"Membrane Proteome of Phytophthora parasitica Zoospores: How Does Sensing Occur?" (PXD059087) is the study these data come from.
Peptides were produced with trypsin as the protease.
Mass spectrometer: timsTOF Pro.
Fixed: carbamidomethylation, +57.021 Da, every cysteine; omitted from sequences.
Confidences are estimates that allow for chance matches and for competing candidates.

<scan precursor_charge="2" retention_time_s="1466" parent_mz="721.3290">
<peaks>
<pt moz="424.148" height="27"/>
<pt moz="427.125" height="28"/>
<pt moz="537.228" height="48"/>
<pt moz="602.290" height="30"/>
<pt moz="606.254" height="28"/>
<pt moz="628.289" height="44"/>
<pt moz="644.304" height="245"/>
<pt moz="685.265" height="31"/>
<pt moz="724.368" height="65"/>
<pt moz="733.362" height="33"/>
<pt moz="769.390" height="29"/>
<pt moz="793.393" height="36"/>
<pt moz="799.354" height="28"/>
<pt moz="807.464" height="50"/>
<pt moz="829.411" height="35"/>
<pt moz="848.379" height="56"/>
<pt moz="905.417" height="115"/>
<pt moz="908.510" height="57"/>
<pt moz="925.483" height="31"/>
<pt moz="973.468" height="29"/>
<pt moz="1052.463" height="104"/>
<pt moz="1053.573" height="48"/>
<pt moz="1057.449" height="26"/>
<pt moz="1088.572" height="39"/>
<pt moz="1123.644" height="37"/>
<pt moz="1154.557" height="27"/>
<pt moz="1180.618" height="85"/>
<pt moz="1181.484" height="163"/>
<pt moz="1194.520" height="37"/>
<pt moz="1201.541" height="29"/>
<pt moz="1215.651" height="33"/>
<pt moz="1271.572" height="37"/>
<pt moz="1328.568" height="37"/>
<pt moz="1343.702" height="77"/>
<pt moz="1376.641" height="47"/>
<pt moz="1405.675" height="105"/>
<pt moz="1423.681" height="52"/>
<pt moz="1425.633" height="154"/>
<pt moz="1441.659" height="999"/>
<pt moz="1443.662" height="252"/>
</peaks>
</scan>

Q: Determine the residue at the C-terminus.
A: Residue: arginine (R).

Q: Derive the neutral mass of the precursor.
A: M = (m/z − 1.00728) × 2 = 1440.643 Da.

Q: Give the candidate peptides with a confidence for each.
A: LFEM[+15.9949]GGFPDEQR
Probability correct: 99%

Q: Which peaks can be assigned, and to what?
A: 537.228 b4, 644.304 y5, 848.379 y7, 905.417 y8, 1052.463 y9, 1181.484 y10, 1328.568 y11, 1441.659 parent

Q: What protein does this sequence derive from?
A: Serine/threonine-protein phosphatase (AM587_10003371, W2H9H6), residues 76 to 87.

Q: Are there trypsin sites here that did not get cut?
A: Count: 0.

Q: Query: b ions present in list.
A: b4.

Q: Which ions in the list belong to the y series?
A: y5, y7, y8, y9, y10 and y11.